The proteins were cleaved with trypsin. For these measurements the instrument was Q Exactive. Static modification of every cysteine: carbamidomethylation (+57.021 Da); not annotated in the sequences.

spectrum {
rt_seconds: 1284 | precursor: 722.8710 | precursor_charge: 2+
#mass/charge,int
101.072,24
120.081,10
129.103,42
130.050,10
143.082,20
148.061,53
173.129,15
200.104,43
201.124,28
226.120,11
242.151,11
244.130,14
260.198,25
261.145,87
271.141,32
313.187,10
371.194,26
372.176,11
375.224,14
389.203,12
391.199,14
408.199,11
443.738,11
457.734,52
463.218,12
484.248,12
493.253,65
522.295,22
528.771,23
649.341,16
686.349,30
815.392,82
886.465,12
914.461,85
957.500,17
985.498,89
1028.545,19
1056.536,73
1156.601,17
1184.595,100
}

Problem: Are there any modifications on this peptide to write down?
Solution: No, nothing to report.

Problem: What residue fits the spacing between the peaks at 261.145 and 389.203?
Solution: Peak-to-peak difference 128.058; matches glutamine (Q), residue mass 128.059.

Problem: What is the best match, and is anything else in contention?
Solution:
1) TRLEADEVAAQLE - 0.99

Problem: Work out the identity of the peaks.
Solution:
y1: 148.061
y2: 261.145
y3: 389.203
b6: 686.349
b7: 815.392
b7++: 408.199
b8: 914.461
b8++: 457.734
b9: 985.498
b9++: 493.253
b10: 1056.536
b10++: 528.771
b11: 1184.595
b12++: 649.341
y1-H2O: 130.050
y3-H2O: 371.194
y3-NH3: 372.176
b9-H2O++: 484.248
a8: 886.465
a9: 957.500
a10: 1028.545
a11: 1156.601
int AA: 143.082
int AQ: 200.104
int QL: 242.151
int AAQ: 271.141
int AQL: 313.187
Q immonium: 101.072

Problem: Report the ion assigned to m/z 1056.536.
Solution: m/z 1056.536 represents b10, namely the first 10 residues (TRLEADEVAA), charge 1+.